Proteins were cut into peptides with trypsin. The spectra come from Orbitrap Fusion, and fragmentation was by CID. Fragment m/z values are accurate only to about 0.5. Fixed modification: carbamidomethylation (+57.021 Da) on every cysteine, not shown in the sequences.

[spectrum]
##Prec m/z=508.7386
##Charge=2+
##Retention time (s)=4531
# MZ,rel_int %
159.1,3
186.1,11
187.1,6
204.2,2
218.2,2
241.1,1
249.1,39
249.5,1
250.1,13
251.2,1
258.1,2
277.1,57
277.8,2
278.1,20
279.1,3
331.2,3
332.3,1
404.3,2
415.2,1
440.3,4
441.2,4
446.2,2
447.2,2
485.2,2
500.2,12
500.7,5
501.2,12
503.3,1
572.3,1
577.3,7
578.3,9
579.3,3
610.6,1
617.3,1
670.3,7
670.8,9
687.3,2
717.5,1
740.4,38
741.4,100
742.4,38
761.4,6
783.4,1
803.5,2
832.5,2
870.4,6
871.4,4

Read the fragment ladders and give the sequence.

Given a precursor m/z of 508.7386 and a charge of 2+, the neutral mass equals 1015.463 Da.

y ions, from the C-terminus, starting at water plus a proton (19.018):
y2 218.2: +199.2 = a gap that may be A + K/Q (this step gives no order)
y3 331.2: +113.0 = L/I
y4 446.2: +115.0 = D
y5 577.3: +131.1 = M
y6 740.4: +163.1 = Y
Subtract the last y ion from the whole peptide (MH+): 276.1 = a gap that may be E + F, or E + M(+15.99), or L/I + Y (this step gives no order)

b series, read from the N-terminus, beginning at a proton (1.007):
b2 277.1: +276.1 = a gap that may be E + F, or E + M(+15.99), or L/I + Y (this step gives no order)
b3 440.3: +163.2 = Y
b? 870.4: +430.1 = an unassigned stretch
Step from the last b ion to MH+ less water: 128.1 = K/Q

Joining the ladders at b 870.4 and y 218.2: 71.1 = A

That gives <276.1>YMDLA(K/Q); these steps do not settle the rest. I and L are not distinguished.

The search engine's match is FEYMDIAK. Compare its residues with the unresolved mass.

276.1 = FE (calculated 276.111)
The peptide's calculated mass is 1015.468 Da.

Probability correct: 0.99
What each peak is: y2 at 218.2, a2 at 249.1, b2 at 277.1, y3 at 331.2, b3 at 440.3, y4 at 446.2, y5 at 577.3, y6 at 740.4, b7 at 870.4